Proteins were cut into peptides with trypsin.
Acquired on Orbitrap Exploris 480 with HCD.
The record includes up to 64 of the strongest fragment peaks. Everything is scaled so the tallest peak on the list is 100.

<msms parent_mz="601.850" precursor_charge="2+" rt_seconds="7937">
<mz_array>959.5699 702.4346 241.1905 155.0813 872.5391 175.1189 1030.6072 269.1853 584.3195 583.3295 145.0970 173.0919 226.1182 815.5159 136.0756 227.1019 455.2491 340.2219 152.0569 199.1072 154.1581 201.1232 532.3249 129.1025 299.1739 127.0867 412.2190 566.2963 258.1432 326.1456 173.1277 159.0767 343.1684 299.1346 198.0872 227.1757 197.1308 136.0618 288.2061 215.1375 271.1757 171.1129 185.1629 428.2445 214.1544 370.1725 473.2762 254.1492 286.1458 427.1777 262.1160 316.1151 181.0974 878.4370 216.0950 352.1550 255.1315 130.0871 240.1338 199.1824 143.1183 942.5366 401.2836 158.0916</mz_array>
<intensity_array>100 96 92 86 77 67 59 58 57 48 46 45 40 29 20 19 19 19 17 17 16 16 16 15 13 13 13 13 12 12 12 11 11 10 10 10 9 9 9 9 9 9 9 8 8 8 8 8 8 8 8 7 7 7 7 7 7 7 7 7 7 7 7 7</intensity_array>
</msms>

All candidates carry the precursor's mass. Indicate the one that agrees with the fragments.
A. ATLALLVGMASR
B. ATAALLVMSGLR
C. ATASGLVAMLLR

Final answer: C, ATASGLVAMLLR. Matched b and y ion counts: 3 for A, 6 for B and 10 for C.

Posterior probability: 99%
What each peak is: [(959.5699, "y(9)"), (702.4346, "y(6)"), (155.0813, "b(2)-18"), (872.5391, "y(8)"), (175.1189, "y(1)"), (1030.6072, "y(10)"), (145.0970, "a(2)"), (173.0919, "b(2)"), (226.1182, "b(3)-18"), (815.5159, "y(7)"), (532.3249, "y(4)"), (258.1432, "int SGL"), (159.0767, "int AS"), (227.1757, "int LL"), (288.2061, "y(2)"), (271.1757, "y(2)-17"), (171.1129, "int GL"), (370.1725, "b(5)-18"), (240.1338, "int SGL-18"), (199.1824, "int LL-28"), (143.1183, "int GL-28"), (942.5366, "y(9)-17"), (401.2836, "y(3)"), (158.0916, "y(1)-17")]